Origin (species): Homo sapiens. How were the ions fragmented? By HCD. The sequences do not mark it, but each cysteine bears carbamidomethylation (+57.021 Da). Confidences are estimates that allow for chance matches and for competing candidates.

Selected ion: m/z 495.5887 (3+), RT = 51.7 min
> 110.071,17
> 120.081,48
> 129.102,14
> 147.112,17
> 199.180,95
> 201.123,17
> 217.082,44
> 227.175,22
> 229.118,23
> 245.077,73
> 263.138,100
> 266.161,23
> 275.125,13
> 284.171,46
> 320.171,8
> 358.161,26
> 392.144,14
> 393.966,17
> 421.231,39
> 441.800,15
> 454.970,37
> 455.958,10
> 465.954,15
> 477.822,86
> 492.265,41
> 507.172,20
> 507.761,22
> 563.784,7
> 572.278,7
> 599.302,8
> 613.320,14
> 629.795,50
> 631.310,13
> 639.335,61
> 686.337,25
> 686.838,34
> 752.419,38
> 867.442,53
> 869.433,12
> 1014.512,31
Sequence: ILDEFDLFAHHK (almost certain)
Precursor error: -1.1 ppm
Stretches of unproven order: none
What each peak is: 110.071 is immonium H | 120.081 is immonium F | 129.102 is y1-H2O | 147.112 is y1 | 199.180 is a2 | 201.123 is internal-LD-CO | 217.082 is internal-DE-CO | 227.175 is b2 | 229.118 is internal-LD | 245.077 is internal-DE | 266.161 is y2-H2O | 275.125 is internal-HH | 284.171 is y2 | 320.171 is y5^2 | 358.161 is internal-LDE | 392.144 is internal-DEF | 421.231 is y3 | 492.265 is y4 | 507.172 is internal-DEFD | 507.761 is y8^2 | 572.278 is y9^2 | 629.795 is y10^2 | 639.335 is y5 | 686.337 is y11^2 | 686.838 is y11^2 M+1 | 752.419 is y6 | 867.442 is y7 | 1014.512 is y8